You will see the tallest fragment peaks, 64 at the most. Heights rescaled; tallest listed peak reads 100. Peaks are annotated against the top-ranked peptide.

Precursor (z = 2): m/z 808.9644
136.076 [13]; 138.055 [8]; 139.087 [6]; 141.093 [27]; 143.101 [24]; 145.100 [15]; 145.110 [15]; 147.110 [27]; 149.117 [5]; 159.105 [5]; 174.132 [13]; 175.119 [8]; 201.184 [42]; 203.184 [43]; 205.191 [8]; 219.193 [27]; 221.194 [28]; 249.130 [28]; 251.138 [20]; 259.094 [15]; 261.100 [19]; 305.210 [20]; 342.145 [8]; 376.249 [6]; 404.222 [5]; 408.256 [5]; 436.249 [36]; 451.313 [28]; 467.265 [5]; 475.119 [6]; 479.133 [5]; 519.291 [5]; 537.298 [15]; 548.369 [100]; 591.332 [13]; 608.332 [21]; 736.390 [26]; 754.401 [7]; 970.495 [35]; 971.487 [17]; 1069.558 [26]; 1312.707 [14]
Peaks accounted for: immonium Y (136.076), intact tag (305.210), a1 (408.256), b1 (436.249), y1 (451.313), b2-H2O (519.291), b2 (537.298), y2 (548.369), y8²⁺ (591.332), b3 (608.332), b4 (736.390), b6 (970.495), b7 (1069.558)
First choice: [iTRAQ8plex]-MTAQAYVPK[iTRAQ8plex]
Match probability: 99%
Calculated mass: 1615.9217 Da; Explained intensity: 43%; Bonds covered: 7 of 8; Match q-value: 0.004; Measured neutral mass: 1615.914 Da; Order not shown by the fragments: A5-Y6

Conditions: Enzymatic digestion was performed using trypsin. Acquired on Q Exactive.